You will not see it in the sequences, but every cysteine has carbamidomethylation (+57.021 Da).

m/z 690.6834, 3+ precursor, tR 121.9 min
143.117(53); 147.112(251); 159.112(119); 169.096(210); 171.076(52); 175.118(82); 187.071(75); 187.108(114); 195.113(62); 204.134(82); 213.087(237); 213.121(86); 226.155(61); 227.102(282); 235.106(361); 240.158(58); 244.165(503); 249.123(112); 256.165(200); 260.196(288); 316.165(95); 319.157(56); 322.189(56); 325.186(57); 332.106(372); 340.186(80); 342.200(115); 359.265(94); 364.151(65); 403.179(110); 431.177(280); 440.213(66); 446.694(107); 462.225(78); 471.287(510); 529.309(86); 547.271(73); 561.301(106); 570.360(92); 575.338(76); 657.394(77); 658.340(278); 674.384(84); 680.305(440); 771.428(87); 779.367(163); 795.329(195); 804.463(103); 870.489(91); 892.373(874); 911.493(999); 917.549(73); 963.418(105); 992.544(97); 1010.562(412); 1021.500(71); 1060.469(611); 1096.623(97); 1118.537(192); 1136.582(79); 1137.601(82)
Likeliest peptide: [Delta:H(2)C(2)]-KGFIGPGIDVPAPDMSTGER
Confidence in the match: low
Identified fragments:
m/z 175.118: y1
m/z 462.225: y4
m/z 680.305: y6
m/z 795.329: y7
m/z 892.373: y8
m/z 446.694: y8++
m/z 963.418: y9
m/z 1060.469: y10
m/z 529.309: b5
m/z 342.200: b7++
m/z 911.493: b9
m/z 1010.562: b10
m/z 195.113: b2-NH3
m/z 992.544: b10-H2O
m/z 325.186: int. IGPG

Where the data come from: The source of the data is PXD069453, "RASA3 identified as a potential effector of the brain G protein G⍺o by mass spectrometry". Biological source: Mus musculus. The sample: material: whole brain lysate immunoprecipitate; treatment: control IgG IP; extract: gel plug in-gel tryptic digest. The enzyme used for digestion was trypsin. These spectra were measured on Q Exactive Plus.